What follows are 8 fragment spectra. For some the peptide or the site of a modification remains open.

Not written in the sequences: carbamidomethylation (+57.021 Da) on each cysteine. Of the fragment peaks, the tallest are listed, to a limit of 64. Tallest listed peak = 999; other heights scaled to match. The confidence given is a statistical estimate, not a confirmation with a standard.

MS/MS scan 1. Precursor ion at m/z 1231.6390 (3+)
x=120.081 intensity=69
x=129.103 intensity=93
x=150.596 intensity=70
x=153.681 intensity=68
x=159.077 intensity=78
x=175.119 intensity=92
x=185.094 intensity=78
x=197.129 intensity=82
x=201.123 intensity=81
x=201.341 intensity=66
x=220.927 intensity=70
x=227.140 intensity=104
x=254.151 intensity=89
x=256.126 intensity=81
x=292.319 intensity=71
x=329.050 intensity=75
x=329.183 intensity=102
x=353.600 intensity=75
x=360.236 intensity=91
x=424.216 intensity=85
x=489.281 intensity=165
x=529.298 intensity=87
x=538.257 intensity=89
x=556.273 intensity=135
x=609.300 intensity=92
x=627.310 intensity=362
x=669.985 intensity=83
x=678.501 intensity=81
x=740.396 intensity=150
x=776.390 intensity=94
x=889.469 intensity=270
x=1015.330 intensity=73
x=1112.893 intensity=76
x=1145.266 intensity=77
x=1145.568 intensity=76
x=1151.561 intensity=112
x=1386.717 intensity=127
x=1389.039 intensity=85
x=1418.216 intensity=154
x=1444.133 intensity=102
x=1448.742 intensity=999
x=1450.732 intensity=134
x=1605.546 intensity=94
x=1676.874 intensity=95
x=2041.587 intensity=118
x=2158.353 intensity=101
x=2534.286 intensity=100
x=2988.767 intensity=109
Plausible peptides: {"TGLGSSAALVTALTASLLSHYLDPSLFDLATDEGKR picked at isotope +2": "90%"}
Formula: C163H264N42O55; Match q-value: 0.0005
Peak labels: 1448.742 is y13 | 627.310 is b8-18 | 889.469 is y8 | 489.281 is y4 | 740.396 is b9-18 | 556.273 is b7-18 | 1151.561 is y10 | 329.183 is b4 | 776.390 is y7 | 175.119 is y1 | 360.236 is y3 | 254.151 is b3-18 | 201.123 is int VT | 185.094 is int PS | 159.077 is b2 | 120.081 is imm. F

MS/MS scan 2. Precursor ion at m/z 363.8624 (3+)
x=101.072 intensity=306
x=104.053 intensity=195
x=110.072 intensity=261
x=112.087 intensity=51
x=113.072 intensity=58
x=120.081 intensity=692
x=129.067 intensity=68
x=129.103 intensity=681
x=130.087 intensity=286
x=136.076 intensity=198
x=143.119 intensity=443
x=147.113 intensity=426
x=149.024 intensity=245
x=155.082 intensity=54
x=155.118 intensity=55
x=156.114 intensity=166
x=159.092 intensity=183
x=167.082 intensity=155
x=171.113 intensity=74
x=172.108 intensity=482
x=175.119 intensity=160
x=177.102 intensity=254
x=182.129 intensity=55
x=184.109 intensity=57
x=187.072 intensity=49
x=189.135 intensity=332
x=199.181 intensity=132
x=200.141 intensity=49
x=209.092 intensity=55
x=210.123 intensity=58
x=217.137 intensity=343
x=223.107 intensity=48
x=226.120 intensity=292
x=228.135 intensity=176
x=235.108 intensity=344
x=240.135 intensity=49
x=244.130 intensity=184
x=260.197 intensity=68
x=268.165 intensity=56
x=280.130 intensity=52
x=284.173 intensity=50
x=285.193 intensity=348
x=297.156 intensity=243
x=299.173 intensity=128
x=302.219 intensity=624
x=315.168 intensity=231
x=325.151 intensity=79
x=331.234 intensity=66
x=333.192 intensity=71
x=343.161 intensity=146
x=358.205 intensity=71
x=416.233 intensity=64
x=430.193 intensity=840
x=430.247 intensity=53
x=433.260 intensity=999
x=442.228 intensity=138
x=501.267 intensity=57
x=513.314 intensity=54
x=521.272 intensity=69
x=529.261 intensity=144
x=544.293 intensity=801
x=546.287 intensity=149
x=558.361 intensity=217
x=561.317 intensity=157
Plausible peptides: {"DKADVQMLR(me)": "90%"}
Formula: C45H80N14O15S; Precursor error: +0.5 ppm; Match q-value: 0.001
Peak labels: 433.260 is y3 | 430.193 is b4 | 544.293 is y4-17 | 302.219 is y2 | 172.108 is y1-17 | 285.193 is y2-17 | 217.137 is y3(2+) | 189.135 is y1 | 101.072 is imm. Q | 226.120 is b2-18 | 297.156 is b3-18 | 315.168 is b3 | 104.053 is imm. M | 244.130 is b2 | 228.135 is int VQ | 561.317 is y4 | 343.161 is int DVQ | 529.261 is b5 | 442.228 is b8-18(2+) | 416.233 is y3-17 | 501.267 is a5 | 187.072 is int AD | 200.141 is int KA

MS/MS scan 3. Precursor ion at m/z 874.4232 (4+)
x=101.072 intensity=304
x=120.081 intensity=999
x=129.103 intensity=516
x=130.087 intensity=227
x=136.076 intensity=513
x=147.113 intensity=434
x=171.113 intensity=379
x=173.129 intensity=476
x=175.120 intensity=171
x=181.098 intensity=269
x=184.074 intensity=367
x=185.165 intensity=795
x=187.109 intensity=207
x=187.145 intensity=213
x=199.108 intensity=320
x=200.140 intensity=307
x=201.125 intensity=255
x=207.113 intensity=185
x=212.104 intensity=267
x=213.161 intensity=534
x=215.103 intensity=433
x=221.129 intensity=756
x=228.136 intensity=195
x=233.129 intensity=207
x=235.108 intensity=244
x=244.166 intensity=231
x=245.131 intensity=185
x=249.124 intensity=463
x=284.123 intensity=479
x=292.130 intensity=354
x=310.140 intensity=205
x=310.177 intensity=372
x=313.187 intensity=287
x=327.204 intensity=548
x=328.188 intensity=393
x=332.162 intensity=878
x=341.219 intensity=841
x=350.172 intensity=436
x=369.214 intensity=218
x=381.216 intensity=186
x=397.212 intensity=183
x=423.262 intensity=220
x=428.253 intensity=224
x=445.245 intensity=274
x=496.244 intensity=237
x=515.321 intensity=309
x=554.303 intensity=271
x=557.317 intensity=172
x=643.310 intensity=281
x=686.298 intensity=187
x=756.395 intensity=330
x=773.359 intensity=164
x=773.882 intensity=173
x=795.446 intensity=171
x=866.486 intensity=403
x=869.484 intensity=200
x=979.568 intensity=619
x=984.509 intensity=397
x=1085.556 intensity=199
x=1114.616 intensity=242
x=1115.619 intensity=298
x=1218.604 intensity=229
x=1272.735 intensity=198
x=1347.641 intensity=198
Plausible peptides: {"LVNLGCATGHSSFVM(ox)SCSFTNQVLAQIMLYK picked at isotope +2": "30%", "LVN(deam)LGCATGHSSFVM(ox)SCSFTNQVLAQIMLYK picked at isotope +1": "30%", "LVNLGCATGHSSFVM(ox)SCSFTN(deam)QVLAQIMLYK picked at isotope +1": "20%"}
Peak labels, taking the likeliest candidate: 120.081 is imm. F | 341.219 is int QVL | 185.165 is a2 | 979.568 is y8 | 327.204 is b3 | 213.161 is b2 | 129.103 is y1-18 | 136.076 is imm. Y | 147.113 is y1 | 866.486 is y7 | 310.177 is y2 | 101.072 is imm. Q | 313.187 is int LAQ | 554.303 is y4 | 130.087 is y1-17 | 423.262 is y3 | 795.446 is y6

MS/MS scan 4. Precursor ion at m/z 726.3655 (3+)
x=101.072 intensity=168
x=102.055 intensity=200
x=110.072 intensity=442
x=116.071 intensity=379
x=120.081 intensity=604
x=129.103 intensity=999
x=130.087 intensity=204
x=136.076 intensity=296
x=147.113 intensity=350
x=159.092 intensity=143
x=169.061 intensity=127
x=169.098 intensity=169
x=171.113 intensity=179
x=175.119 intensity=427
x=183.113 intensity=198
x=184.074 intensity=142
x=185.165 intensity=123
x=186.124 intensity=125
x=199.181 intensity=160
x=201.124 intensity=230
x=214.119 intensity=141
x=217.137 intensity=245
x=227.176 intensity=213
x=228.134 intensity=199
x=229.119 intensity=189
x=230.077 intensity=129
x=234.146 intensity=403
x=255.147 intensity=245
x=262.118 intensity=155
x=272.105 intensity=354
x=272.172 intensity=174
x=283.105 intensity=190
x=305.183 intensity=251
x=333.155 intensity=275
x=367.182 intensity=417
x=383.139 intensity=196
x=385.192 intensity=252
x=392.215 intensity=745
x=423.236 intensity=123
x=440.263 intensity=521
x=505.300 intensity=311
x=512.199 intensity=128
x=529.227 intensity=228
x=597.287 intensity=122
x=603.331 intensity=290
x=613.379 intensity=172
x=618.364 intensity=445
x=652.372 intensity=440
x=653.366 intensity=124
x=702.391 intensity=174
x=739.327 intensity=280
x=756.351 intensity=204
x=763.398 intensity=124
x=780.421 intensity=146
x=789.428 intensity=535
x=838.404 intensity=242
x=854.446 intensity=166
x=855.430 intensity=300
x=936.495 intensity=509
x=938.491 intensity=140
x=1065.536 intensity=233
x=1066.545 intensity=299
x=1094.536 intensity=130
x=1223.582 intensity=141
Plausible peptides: {"LGEDNINVVEGNE(me)QFISASK": "80%", "LGEDNINVVE(me)GNEQFISASK": "5%"}
Peak labels, taking the likeliest candidate: 129.103 is y1-18 | 392.215 is y4 | 120.081 is imm. F | 936.495 is b9-18 | 652.372 is y6 | 234.146 is y2 | 147.113 is y1 | 505.300 is y5 | 855.430 is b8 | 1066.545 is b10-18 13C | 739.327 is b7-17 | 305.183 is y3 | 838.404 is b8-17 | 1065.536 is b10-18 | 529.227 is b5 | 756.351 is b7 | 130.087 is y1-17 | 102.055 is imm. E | 171.113 is b2 | 101.072 is imm. Q | 780.421 is y7 | 1223.582 is y11 | 1094.536 is y10 | 512.199 is b5-17 | 763.398 is y7-17

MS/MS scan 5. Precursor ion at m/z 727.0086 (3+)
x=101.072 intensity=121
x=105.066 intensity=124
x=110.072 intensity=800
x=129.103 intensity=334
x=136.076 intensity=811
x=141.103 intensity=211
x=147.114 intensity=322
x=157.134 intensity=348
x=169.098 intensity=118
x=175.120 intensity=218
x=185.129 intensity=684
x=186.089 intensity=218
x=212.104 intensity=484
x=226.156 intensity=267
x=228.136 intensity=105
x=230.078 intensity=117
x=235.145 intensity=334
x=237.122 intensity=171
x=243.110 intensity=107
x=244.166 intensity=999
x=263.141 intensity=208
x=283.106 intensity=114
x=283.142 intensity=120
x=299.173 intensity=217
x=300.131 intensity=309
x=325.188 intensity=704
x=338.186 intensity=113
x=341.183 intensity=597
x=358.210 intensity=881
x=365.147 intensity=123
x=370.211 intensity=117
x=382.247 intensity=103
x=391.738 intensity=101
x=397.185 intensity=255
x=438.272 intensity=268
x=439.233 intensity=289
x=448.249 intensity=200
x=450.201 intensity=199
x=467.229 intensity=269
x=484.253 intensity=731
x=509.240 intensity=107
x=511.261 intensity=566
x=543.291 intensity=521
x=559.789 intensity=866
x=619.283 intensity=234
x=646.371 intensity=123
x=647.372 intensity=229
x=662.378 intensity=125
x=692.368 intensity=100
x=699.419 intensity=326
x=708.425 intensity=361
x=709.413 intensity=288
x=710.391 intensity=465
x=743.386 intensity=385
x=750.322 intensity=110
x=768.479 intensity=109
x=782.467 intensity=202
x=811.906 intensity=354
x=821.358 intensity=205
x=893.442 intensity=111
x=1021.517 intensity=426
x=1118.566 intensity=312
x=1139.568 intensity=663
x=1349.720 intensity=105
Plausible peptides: {"GGDYYHSSYHASAPSLGRPR picked at isotope +1": "90%"}
Formula: C95H136N30O30; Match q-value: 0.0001
Peak labels: 136.076 is imm. Y | 110.072 is imm. H | 743.386 is y14(2+) | 175.120 is y1 | 782.467 is y7 | 230.078 is b3 | 893.442 is y16(2+) | 391.738 is y7(2+)

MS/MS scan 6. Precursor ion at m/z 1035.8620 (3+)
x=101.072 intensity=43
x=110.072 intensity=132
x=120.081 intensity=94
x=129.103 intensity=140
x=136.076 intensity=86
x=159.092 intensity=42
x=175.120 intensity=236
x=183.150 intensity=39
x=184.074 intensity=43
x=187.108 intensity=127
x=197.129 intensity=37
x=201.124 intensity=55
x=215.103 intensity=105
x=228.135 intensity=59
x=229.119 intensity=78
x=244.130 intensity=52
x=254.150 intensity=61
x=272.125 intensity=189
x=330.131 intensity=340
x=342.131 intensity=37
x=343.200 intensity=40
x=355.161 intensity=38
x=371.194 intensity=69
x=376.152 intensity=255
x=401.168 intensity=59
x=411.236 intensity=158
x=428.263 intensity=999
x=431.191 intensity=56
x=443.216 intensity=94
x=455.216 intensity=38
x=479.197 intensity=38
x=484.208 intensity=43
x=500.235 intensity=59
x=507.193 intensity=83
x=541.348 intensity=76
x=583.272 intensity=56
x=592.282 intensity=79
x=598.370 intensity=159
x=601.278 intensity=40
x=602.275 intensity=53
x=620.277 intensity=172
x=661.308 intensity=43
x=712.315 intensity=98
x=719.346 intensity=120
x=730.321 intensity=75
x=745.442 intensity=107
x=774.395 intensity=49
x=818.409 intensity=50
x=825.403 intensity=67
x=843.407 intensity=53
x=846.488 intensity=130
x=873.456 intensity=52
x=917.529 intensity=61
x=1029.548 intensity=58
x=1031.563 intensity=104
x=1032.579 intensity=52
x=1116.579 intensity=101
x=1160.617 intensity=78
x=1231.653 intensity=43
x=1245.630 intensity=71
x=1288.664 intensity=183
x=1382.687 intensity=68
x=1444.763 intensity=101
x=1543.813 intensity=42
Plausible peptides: {"GDVVETEIPYDMLVVGVGAENATFGIPGVR picked at isotope +1": "99%"}
Formula: C138H218N34O45S; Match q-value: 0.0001
Peak labels: 428.263 is y4 | 376.152 is int PYD | 175.120 is y1 | 272.125 is b3 | 1288.664 is y13 | 620.277 is int PYDML | 598.370 is y6 | 411.236 is y4-17 | 846.488 is y8 | 187.108 is int DV-28 | 719.346 is int PYDMLV | 745.442 is y7 | 215.103 is int DV | 1031.563 is y10 | 1444.763 is y15 | 712.315 is b7-18 | 120.081 is imm. F | 443.216 is int DVVE | 136.076 is imm. Y | 507.193 is int PYDM | 1160.617 is y11 | 229.119 is int VE | 541.348 is y5 | 730.321 is b7 | 371.194 is b4 | 825.403 is b8-18 | 254.150 is int PGV | 917.529 is y9 | 500.235 is b5 | 228.135 is int VGA | 583.272 is b6-18 | 201.124 is int VE-28 | 843.407 is b8 | 244.130 is a3 | 1231.653 is y12 | 1543.813 is y16 | 343.200 is a4 | 601.278 is b6

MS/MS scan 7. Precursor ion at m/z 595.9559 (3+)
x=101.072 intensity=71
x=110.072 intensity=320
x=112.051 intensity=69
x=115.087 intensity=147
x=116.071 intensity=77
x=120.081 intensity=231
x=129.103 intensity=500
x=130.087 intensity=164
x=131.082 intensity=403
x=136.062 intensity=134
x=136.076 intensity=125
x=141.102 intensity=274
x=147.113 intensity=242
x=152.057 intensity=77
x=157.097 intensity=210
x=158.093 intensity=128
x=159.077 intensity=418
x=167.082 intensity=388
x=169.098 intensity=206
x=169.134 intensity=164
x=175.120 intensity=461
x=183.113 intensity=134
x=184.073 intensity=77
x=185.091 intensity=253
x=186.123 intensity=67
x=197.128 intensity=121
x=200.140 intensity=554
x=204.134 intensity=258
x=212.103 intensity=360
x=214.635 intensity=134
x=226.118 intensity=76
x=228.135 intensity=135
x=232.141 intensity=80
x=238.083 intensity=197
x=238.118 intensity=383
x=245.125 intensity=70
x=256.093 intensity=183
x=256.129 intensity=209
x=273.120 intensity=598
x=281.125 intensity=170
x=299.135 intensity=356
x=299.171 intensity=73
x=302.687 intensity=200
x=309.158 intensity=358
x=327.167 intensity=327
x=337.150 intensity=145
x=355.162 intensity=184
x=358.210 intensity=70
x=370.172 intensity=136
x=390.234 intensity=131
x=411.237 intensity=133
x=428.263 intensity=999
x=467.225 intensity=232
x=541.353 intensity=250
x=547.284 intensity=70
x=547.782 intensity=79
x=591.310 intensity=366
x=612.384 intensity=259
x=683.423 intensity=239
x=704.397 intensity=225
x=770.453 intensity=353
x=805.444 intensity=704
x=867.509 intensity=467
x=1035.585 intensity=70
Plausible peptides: {"EGSVPNS(ph)PAPSAALPVGR": "75%", "EGS(ph)VPNSPAPSAALPVGR": "25%"}
Peak labels, taking the likeliest candidate: 428.263 is y4 | 867.509 is y9 | 175.120 is y1 | 159.077 is a2 | 238.118 is int APS-18 | 770.453 is y8 | 327.167 is int APSA | 612.384 is y6 | 541.353 is y5 | 683.423 is y7 | 256.129 is int APS | 355.162 is b4-18 | 256.093 is b3-18 | 214.635 is y4(2+) | 411.237 is y4-17 | 158.093 is y1-17 | 232.141 is y2

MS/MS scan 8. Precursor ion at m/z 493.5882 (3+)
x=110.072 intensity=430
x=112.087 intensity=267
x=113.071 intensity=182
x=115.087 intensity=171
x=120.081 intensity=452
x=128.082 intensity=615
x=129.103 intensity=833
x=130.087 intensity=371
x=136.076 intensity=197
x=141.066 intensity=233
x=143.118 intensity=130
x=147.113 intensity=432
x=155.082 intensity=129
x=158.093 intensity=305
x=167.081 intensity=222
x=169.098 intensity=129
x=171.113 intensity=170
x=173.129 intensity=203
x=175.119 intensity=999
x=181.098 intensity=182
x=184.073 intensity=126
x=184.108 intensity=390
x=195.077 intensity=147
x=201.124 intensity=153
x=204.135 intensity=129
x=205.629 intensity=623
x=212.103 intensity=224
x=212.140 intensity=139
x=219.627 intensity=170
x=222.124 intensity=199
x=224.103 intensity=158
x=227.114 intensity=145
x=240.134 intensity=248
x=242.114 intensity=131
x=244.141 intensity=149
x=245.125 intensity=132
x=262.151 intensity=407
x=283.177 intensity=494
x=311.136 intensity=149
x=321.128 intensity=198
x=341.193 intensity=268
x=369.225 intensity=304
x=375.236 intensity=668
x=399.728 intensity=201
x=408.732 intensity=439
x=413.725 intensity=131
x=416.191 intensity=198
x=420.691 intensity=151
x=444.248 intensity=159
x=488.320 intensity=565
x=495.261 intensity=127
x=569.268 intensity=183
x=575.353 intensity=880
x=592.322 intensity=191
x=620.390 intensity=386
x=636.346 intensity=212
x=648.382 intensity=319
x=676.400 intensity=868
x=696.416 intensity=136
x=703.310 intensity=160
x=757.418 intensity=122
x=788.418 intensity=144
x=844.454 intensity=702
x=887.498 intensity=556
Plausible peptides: {"SRPPPLPPTS(ph)PPR": "85%", "SRPPPLPPT(ph)SPPR": "15%"}
Formula: C63H104N19O20P; Precursor error: -1.0 ppm; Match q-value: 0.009; Peptide ends: one end was not made by the enzyme
Peak labels, taking the likeliest candidate: 175.119 is y1 | 620.390 is a6 | 648.382 is b6 | 158.093 is y1-17 | 369.225 is y3 | 341.193 is b3 | 112.087 is imm. R-17 | 636.346 is y6-98 | 416.191 is y7(2+) | 219.627 is b4(2+) | 244.141 is b2 | 227.114 is b2-17

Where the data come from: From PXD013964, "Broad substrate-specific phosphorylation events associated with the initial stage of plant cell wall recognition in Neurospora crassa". Material from Neurospora crassa was analysed. For digestion, trypsin was used. The instrument in this experiment was Q Exactive.